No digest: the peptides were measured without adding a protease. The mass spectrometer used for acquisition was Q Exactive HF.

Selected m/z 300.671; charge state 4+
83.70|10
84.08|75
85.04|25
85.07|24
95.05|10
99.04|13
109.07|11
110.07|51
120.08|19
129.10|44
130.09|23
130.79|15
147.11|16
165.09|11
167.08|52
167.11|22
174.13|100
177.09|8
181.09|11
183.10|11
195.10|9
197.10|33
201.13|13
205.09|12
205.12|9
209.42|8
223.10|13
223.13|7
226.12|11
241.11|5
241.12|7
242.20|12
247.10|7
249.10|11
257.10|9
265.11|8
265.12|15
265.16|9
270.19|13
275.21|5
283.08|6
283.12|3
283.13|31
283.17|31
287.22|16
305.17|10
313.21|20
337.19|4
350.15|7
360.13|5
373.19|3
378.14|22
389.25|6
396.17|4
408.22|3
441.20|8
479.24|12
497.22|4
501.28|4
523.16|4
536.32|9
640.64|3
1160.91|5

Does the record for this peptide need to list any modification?
The answer is no.

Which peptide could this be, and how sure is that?
RIQEHFNKK [0.99]

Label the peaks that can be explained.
{"84.08": "immonium K-NH3", "110.07": "immonium H", "120.08": "immonium F", "129.10": "y(1)-H2O", "130.09": "y(1)-NH3", "147.11": "y(1)", "242.20": "a(2)", "270.19": "b(2)", "275.21": "y(2)", "337.19": "y(5) 2+", "389.25": "y(3)", "536.32": "y(4)"}

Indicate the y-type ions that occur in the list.
y1, y2, y3, y4 and y5.